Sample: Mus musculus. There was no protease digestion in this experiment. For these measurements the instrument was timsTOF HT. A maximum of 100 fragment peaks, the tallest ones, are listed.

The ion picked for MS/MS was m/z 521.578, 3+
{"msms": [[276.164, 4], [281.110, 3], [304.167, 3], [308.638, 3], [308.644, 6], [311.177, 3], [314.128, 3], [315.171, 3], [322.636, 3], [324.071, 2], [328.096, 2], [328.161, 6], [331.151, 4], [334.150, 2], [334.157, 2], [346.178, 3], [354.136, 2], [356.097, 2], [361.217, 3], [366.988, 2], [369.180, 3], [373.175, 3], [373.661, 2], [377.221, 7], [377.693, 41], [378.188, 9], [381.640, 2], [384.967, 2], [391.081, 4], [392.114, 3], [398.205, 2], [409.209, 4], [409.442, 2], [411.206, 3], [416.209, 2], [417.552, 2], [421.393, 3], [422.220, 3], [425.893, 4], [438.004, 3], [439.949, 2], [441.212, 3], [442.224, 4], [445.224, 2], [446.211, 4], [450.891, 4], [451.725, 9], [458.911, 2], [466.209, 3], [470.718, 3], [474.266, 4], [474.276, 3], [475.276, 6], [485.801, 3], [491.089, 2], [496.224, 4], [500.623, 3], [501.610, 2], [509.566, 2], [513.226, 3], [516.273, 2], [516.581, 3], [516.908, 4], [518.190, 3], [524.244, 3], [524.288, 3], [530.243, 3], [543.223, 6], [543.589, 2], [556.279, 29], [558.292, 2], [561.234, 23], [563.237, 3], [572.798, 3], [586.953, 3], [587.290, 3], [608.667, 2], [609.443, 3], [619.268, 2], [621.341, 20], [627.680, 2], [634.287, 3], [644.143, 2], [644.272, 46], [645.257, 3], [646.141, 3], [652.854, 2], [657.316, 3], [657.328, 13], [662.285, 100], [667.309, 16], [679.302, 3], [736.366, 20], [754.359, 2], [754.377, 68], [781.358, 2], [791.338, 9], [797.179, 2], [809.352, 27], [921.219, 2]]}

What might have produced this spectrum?
KGEMDTFPTFKFD
Confidence in the match: very strong

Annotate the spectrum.
281.110 y2 | 315.171 b3 | 322.636 b6-H2O++ | 346.178 TFP internal | 369.180 y6-NH3++ | 377.221 TFK internal | 377.693 y6++ | 409.209 y3 | 442.224 y7-H2O++ | 446.211 b4 | 474.276 PTFK internal | 524.288 TFKF internal | 543.223 b5-H2O | 556.279 y4 | 561.234 b5 | 621.341 PTFKF internal | 634.287 a6 | 644.272 b6-H2O | 645.257 b6-NH3 | 657.328 y5 | 662.285 b6 | 736.366 y6-H2O | 754.377 y6 | 781.358 a7 | 791.338 b7-H2O | 809.352 b7

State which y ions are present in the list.
y2, y3, y4, y5 and y6.

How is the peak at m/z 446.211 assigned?
Ion b4 is the peak at m/z 446.211: the first 4 residues (KGEM), charge 1+.

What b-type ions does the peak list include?
b3, b4, b5, b6 and b7.